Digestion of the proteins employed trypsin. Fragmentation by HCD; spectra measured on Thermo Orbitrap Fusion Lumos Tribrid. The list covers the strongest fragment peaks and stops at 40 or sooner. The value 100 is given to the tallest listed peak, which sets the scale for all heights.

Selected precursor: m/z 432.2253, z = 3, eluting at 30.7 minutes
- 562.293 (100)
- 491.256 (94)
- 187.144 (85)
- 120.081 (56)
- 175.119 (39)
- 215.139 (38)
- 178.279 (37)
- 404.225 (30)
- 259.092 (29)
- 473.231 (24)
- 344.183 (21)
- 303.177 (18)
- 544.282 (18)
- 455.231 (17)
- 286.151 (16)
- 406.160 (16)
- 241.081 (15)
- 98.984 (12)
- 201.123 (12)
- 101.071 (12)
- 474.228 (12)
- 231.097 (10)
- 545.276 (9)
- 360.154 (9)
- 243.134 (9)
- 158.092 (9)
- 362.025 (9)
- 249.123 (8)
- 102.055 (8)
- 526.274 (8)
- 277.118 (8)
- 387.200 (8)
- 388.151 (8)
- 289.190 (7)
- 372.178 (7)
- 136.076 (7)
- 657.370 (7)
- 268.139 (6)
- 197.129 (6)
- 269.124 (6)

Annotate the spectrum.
{"y1": 175.12, "y2": 303.18, "y3": 404.23, "y4": 491.26, "y5": 562.29, "b2": 215.14, "b3": 344.18, "y1-NH3": 158.09, "y2-NH3": 286.15, "y3-NH3": 387.20, "y4-NH3": 474.23, "y5-H2O": 544.28, "y6-H2O": 657.37, "b2-H2O": 197.13, "a2": 187.14, "internal EE-CO": 231.10, "internal EE-H2O": 241.08, "internal LE": 243.13, "internal EF-CO": 249.12, "internal EE": 259.09, "internal EF": 277.12, "internal LEE": 372.18, "internal EEF-H2O": 388.15, "internal EEF": 406.16, "imm(Q)": 101.07, "imm(E)": 102.06, "imm(F)": 120.08}

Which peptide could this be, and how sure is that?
{"TLEEFLASTQR": 0.99}

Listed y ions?
y1, y2, y3, y4 and y5.

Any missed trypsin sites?
Missed sites: 0.

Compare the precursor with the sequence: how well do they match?
Calculation gives m/z 432.2261, hence an error of -1.9 ppm.

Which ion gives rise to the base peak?
The signal at m/z 562.293 corresponds to y5, namely the last 5 residues (ASTQR), charge 1+.